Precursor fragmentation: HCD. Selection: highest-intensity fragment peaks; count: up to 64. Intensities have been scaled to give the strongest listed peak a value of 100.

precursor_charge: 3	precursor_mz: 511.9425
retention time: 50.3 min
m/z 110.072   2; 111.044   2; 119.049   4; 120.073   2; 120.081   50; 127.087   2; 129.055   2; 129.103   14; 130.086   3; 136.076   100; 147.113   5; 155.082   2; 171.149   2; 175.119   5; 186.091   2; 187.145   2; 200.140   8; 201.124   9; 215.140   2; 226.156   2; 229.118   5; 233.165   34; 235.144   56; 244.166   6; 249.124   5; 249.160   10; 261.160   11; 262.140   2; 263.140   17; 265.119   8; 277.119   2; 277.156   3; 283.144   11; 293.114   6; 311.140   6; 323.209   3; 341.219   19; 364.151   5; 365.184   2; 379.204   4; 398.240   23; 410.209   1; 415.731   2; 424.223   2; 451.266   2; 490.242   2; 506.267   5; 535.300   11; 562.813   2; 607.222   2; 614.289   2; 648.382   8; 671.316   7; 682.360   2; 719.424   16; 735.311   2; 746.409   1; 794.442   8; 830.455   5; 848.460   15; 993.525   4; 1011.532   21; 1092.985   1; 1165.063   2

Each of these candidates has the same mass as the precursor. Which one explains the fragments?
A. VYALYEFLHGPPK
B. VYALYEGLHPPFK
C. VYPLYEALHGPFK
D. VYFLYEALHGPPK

Select D (VYFLYEALHGPPK).

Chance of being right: 99%
Assignments: 110.072 imm. H, 120.081 imm. F, 127.087 int. GP-CO, 129.103 y1-H2O, 130.086 y1-NH3, 136.076 imm. Y, 147.113 y1, 155.082 int. GP, 226.156 y2-H2O, 233.165 int. FL-CO, 235.144 a2, 244.166 y2, 249.160 int. LY-CO, 261.160 int. FL, 263.140 b2, 265.119 int. YE-CO, 277.156 int. LY, 283.144 int. YF-CO, 293.114 int. YE, 311.140 int. YF, 323.209 y3-H2O, 341.219 y3, 364.151 int. YEA, 398.240 y4, 410.209 b3, 415.731 y8-H2O++, 424.223 int. YFL, 506.267 y9++, 535.300 y5, 562.813 y10++, 648.382 y6, 719.424 y7, 830.455 y8-H2O, 848.460 y8, 993.525 y9-H2O, 1011.532 y9